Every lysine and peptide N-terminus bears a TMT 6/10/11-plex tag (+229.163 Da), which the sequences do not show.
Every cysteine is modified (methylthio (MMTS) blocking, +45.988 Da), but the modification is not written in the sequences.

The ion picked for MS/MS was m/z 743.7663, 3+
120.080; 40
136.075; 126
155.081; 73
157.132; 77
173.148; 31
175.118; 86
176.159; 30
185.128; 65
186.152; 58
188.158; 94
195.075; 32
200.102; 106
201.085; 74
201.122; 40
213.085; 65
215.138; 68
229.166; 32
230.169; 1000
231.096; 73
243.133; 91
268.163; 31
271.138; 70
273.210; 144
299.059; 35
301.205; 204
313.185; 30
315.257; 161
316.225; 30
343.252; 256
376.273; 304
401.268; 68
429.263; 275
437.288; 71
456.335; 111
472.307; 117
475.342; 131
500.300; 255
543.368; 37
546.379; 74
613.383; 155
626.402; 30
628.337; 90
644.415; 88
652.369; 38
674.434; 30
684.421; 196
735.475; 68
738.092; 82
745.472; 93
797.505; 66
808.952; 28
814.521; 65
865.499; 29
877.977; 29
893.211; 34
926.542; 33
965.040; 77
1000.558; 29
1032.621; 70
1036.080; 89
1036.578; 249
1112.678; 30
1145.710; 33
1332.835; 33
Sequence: AQALAIETEAELERVK
Est. probability: 99%
Modified residues: only the fixed ones
Elemental formula: C92[13C]8H171N23[15N]2O31
Precursor error: -0.5 ppm
Explained intensity: 52%
Bonds covered: 11 of 15
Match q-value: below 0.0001
Observed mass: 2228.277 Da
Explained peaks:
  230.169 cleaved tag
  273.210 a1
  301.205 b1
  313.185 int(QAL)
  316.225 y3²⁺
  376.273 y1
  401.268 a2
  429.263 b2
  437.288 y5²⁺
  472.307 a3
  475.342 y2
  500.300 b3
  613.383 b4
  652.369 y9²⁺
  684.421 b5
  738.092 precursor-NH3³⁺
  797.505 b6
  808.952 y12²⁺
  865.499 y13²⁺
  877.977 b14²⁺
  926.542 b7
  965.040 y15²⁺

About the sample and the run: The study covers Mus musculus and Rattus norvegicus. Protease used: trypsin. The measurements were made on Q Exactive HF.